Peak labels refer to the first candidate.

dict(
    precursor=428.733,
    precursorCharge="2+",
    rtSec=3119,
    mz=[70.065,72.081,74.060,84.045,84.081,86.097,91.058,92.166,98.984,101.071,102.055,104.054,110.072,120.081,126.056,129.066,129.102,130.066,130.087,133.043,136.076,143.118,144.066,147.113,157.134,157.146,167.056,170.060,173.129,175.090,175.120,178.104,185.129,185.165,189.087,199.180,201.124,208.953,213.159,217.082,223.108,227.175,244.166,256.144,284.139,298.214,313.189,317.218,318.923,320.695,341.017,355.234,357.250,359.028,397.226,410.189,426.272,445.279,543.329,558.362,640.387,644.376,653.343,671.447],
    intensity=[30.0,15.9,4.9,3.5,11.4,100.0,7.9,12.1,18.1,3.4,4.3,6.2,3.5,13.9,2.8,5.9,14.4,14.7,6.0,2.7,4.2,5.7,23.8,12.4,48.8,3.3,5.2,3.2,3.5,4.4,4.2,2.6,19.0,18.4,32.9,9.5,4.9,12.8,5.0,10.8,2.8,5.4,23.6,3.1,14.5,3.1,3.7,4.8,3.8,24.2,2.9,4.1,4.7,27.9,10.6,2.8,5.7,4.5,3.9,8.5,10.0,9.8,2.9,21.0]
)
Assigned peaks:
mz,ion
147.11,y1 +K
244.17,y2 +P
357.25,y3 +L
543.33,y4 +W
640.39,y5 +P
320.70,y5^2
217.08,b2 +DT
129.10,y1-H2O
130.09,y1-NH3
189.09,a2
397.23,int. PWL
70.07,Imm-P
74.06,Imm-T
84.08,Imm-K-NH3
86.10,Imm-L/I
Putative IDs:
1. DTPWLPK | near certain, 99%
PTMs: none; Molecular formula: C41H61N9O11; Calculated monoisotopic mass: 855.4491 Da; Share of listed intensity explained: 41%; Bond coverage: 5 of 6; Protein match: Protein-arginine deiminase type-2 (Padi2, Q08642); Precursor neutral mass: 855.451 Da

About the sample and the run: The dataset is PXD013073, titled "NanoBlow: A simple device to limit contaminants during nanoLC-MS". Material from Mus musculus was analysed. Experimental condition: material: brain tryptic digest; dose: 100 ng peptide injected. Digestion: trypsin. MS instrument: Q Exactive | fragmentation: HCD.